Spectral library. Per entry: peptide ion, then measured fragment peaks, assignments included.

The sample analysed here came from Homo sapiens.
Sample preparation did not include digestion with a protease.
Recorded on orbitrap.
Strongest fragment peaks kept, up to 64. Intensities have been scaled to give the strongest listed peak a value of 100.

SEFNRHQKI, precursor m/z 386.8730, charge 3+
84.045 8 immonium E-H2O; 84.082 21 immonium K-NH3; 86.097 46 immonium L/I; 101.072 9 immonium Q; 102.056 9 immonium E; 110.072 11 immonium H;
120.081 28 immonium F; 126.056 20; 129.103 39; 132.102 6 y1; 136.076 5; 144.066 4;
154.050 27; 158.060 8; 171.077 20; 171.113 6; 172.061 4; 189.087 65 a2;
217.082 24 b2; 217.813 5; 239.151 10; 240.135 11; 241.166 5; 242.151 14;
249.123 3; 257.248 4; 260.197 12 y2; 286.655 5; 324.171 4; 342.175 6;
351.859 4; 356.144 5; 358.245 8; 368.231 7; 369.215 4; 397.705 14;
398.226 8; 418.217 7 int. FNR; 453.222 6; 470.745 10; 471.237 6; 518.769 3;
555.281 15 int. FNRH; 655.338 6; 664.365 14; 666.312 7; 683.341 15; 684.330 9;
771.348 4 b6; 811.423 47; 812.384 5; 829.435 35; 895.507 13; 899.410 4 b7;
907.491 7; 922.466 14; 925.503 26 y7-NH3; 942.529 100 y7; 958.480 8; 993.584 18;
1027.515 10 b8; 1045.518 26; 1053.560 25 y8-H2O; 1071.572 25 y8
Assignment confidence: high

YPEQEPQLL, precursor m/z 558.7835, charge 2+
84.045 16 immonium E-H2O; 84.082 11; 86.097 100 immonium L/I; 87.056 3; 101.072 8 immonium Q; 102.056 6 immonium E;
115.087 9; 118.087 4; 120.081 26; 129.103 23; 132.102 27 y1; 136.076 17 immonium Y;
140.072 3; 168.066 5; 173.129 3; 185.092 4; 187.109 3; 197.130 3;
199.108 5; 201.124 5; 203.103 30; 217.134 3; 218.883 4; 226.119 14;
227.103 8; 229.118 12; 231.098 23; 242.187 5; 245.186 11 y2; 246.146 8;
258.108 2; 294.139 4; 339.204 3 int. PQL; 355.162 8 int. PEQ; 375.224 9; 380.160 5;
398.172 4; 472.230 8; 484.202 9 int. PEQE; 485.242 3; 509.702 9; 518.223 6 b4;
526.273 3; 537.243 3; 577.301 5; 585.266 5; 619.271 4 a5; 647.266 45 b5;
674.328 36; 742.373 5; 743.361 4; 744.325 3 b6; 761.343 14; 768.384 6;
785.394 5; 842.459 18; 844.386 3 a7; 856.460 3; 870.442 7; 871.434 7;
872.377 32 b7; 885.471 4; 968.465 15; 985.463 8 b8
Assignment confidence: fairly high

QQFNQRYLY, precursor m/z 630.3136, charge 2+
101.070 6 a1; 120.081 17 immonium F; 128.082 4; 129.066 7; 136.076 21 immonium Y; 146.093 7;
165.055 7; 182.082 13 y1; 211.119 6; 212.103 4; 217.273 4; 221.093 1;
223.072 1; 239.115 10 b2-H2O; 240.098 16 b2-NH3; 249.160 1; 257.125 6 b2; 262.119 3 int. FN;
295.165 4 y2; 376.165 1; 384.678 3; 386.183 2 b3-H2O; 387.168 3 b3-NH3; 393.189 2 b6-NH3^2;
399.211 2 int. NQR; 452.213 1; 474.027 1; 474.724 2 b7-NH3^2; 528.778 2; 531.270 3;
546.275 2 int. FNQR; 573.300 2; 614.331 9 y4; 681.345 1; 725.363 2 y5-NH3; 742.385 8 y5;
768.344 4; 784.386 10 b6-H2O; 785.371 19 b6-NH3; 794.438 1; 821.394 1; 822.413 2;
839.410 3 y6-NH3; 840.427 2; 856.434 23 y6; 867.398 2; 919.451 4; 920.438 4;
930.409 2; 947.452 11 b7-H2O; 948.439 16 b7-NH3; 965.460 2 b7; 986.469 2 y7-NH3; 1001.476 2;
1003.497 50 y7; 1032.537 10; 1060.529 10 b8-H2O; 1061.514 8 b8-NH3; 1078.545 9 b8; 1114.528 1 y8-NH3;
1131.555 2 y8; 1224.591 21; 1241.606 100; 1258.641 92
Assignment confidence: high

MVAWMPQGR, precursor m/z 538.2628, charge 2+
84.045 11 immonium Q-NH3; 86.097 81; 87.045 18; 89.060 5; 101.072 15 immonium Q; 104.054 7 immonium M;
110.072 6; 113.060 5; 120.082 5; 132.102 16; 133.086 5; 158.101 9;
159.092 4 immonium W; 173.129 84; 175.119 10 y1; 187.144 100; 189.087 5; 197.128 6;
201.124 21; 203.122 39 a2; 215.139 32; 217.082 8; 229.120 4; 231.117 16 b2;
242.150 10; 243.133 14; 257.198 9; 258.123 7; 299.062 8; 301.059 7;
302.154 8 b3; 312.155 8; 362.175 10; 390.218 4; 391.192 6; 440.225 5 y4-NH3;
452.213 4; 454.264 7; 457.253 28 y4; 459.205 6; 488.218 7; 504.278 15;
582.327 11; 588.292 20 y5; 601.298 7; 617.230 7; 617.358 17; 618.345 7;
645.227 10; 696.389 10; 702.345 9; 713.421 23; 729.360 7; 746.403 29;
758.309 9; 774.369 24 y6; 796.451 4; 815.434 4; 843.425 7; 845.409 52 y7;
859.484 6; 860.461 17; 875.387 17; 1075.593 14
Assignment confidence: high